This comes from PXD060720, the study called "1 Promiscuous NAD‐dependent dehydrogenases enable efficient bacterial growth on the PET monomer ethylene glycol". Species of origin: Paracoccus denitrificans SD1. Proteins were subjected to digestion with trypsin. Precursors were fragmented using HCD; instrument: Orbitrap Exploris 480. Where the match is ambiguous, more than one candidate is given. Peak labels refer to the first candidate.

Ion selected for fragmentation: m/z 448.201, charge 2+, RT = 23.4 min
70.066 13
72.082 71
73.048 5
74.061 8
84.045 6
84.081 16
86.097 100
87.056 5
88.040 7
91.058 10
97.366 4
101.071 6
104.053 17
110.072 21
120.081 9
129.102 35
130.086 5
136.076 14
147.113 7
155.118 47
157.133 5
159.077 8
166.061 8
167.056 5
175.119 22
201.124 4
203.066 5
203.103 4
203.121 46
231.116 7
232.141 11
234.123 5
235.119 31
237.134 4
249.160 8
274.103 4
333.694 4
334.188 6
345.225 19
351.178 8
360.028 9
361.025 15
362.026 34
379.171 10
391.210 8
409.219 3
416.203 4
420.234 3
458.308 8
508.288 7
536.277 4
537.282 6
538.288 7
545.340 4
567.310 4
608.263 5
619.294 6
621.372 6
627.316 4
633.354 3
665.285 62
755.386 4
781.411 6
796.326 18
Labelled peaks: immonium V at 72.082; y6 at 665.285; a2 at 203.121; y1 at 175.119; y7 at 796.326; immonium M at 104.053; b2 at 231.116; y5 at 608.263; immonium N at 87.056
Best candidate: VMGGNMMR (98%)
Modified residues: none | Molecular formula: C34H62N12O10S3 | Monoisotopic mass: 894.3874 Da | Observed mass: 894.387 Da | Order not fixed by the main ion series: G4-M7